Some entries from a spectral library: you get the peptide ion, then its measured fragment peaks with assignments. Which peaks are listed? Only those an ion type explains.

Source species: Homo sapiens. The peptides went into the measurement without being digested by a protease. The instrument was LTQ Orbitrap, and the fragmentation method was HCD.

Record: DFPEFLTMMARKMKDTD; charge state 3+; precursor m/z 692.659
1587.769(5) y13
1440.693(5) y12
1327.610(15) y11
1226.564(9) y10
1095.524(12) y9
964.482(9) y8
907.433(34) y15 2+
898.428(4) y15-H2O 2+
893.446(4) y7
858.906(26) y14 2+
849.906(11) y14-H2O 2+
794.385(47) y13 2+
785.377(8) y13-H2O 2+
720.851(17) y12 2+
664.310(20) y11 2+
613.786(5) y10 2+
605.291(22) y15 3+
487.253(4) internal PEFL
478.213(10) y4
374.170(26) internal FPE
362.207(3) internal FLT
277.117(6) internal EF
263.101(9) b2
261.159(4) internal FL
249.122(5) internal EF-CO
244.128(3) internal KD
235.107(100) a2
235.093(4) y2
233.164(8) internal FL-CO
227.102(52) internal PE
217.081(5) y2-H2O
199.107(39) internal PE-CO
120.080(33) F immonium
Match probability: 99%